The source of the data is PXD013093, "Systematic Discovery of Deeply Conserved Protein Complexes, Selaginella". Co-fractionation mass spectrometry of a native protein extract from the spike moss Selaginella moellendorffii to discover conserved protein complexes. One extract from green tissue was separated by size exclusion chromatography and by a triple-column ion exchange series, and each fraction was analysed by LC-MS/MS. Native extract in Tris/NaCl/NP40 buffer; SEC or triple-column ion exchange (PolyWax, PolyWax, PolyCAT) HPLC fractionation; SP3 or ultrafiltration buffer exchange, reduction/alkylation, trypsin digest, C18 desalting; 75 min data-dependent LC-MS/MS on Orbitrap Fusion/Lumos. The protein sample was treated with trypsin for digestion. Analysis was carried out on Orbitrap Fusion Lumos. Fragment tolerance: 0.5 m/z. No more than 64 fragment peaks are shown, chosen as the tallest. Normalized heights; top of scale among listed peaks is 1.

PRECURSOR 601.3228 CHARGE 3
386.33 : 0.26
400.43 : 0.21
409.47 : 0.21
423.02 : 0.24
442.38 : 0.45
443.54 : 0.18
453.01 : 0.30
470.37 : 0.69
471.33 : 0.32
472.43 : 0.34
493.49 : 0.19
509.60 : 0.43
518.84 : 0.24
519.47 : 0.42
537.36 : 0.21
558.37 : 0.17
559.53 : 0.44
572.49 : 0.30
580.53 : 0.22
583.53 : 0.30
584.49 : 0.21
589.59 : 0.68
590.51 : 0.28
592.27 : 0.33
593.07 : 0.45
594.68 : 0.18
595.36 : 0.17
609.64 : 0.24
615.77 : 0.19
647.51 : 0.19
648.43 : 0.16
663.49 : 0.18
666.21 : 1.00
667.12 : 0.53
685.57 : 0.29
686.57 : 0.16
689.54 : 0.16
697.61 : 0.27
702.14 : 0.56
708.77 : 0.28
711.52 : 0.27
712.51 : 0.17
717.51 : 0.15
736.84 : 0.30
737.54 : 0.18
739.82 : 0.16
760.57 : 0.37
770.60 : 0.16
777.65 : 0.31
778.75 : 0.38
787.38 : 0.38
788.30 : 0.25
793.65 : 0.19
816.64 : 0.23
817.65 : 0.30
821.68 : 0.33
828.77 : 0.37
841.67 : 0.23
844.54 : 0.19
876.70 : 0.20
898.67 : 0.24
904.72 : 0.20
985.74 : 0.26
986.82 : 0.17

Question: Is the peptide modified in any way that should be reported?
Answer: Modifications to report: none.

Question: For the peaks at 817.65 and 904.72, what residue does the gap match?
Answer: The residue mass of serine (S) is 87.03, which matches the gap of 87.07.

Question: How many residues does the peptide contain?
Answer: The peptide is 16 residues long.

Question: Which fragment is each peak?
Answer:
409.47: y3 +YVK
572.49: y4 +Y
685.57: y5 +L
841.67: y7 +GV
898.67: y8 +G
985.74: y9 +S
493.49: y9^2+
817.65: b7
904.72: b8 +S
453.01: b8^2+
559.53: b11^2+ +GGV
697.61: b13^2+ +LY
828.77: b15^2+ +YV
686.57: y5 M+1
986.82: y9 M+1

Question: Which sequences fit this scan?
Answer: {"ERPAYTVSGGVLYYVK": 0.99}